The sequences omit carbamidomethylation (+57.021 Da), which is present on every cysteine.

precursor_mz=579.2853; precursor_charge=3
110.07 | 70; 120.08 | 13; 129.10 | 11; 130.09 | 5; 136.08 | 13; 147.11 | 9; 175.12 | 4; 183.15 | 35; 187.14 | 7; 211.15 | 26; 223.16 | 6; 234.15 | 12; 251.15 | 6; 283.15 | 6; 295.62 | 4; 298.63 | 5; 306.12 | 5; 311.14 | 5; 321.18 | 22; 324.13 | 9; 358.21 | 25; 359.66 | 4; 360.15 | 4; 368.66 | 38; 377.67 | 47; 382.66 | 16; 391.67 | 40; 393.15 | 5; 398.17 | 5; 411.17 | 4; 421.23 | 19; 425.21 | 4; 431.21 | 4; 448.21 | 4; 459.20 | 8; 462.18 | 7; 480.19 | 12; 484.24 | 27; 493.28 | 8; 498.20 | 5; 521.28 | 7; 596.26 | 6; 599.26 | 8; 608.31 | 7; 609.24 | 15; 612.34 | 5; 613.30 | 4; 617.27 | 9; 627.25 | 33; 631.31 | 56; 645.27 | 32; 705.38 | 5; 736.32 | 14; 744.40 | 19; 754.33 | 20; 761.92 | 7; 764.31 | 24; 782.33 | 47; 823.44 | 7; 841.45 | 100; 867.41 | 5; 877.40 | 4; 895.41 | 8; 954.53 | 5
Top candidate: EGHSSFHIPIFYSSK - secure, 99%
Modifications: none; Monoisotopic mass: 1734.8366 Da; Matched intensity: 81%; Organism: Zalophus californianus; Neutral mass: 1734.834 Da; Stretches of unproven order: E1-H3
Ions assigned: 841.45 (y7); 110.07 (imm. H); 631.31 (y5); 782.33 (b7); 391.67 (b7^2); 183.15 (internal IP-CO); 627.25 (b6-H2O); 645.27 (b6); 484.24 (y4); 211.15 (internal IP); 358.21 (internal PIF); 764.31 (b7-H2O); 321.18 (y3); 754.33 (a7); 421.23 (y7^2); 744.40 (y6); 382.66 (b7-H2O^2); 120.08 (imm. F); 136.08 (imm. Y); 234.15 (y2); 480.19 (b5-H2O); 129.10 (y1-H2O); 147.11 (y1); 324.13 (b3); 617.27 (a6); 895.41 (b8); 459.20 (internal HSSF); 521.28 (internal PIFY); 608.31 (internal PIFYS); 823.44 (y7-H2O); 283.15 (internal FY-CO); 223.16 (internal HI-CO); 251.15 (internal HI); 130.09 (y1-NH3); 393.15 (b4-H2O); 311.14 (internal FY); 867.41 (a8); 306.12 (b3-H2O); 498.20 (b5); 954.53 (y8); 398.17 (internal FYS); 877.40 (b8-H2O); 411.17 (b4); 613.30 (y5-H2O); 448.21 (b8^2)

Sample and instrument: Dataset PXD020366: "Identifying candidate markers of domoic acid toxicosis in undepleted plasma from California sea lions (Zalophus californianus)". Sample species: Zalophus californianus. Sample details: material: plasma, undepleted. The digestion used trypsin. MS used: Orbitrap Fusion Lumos.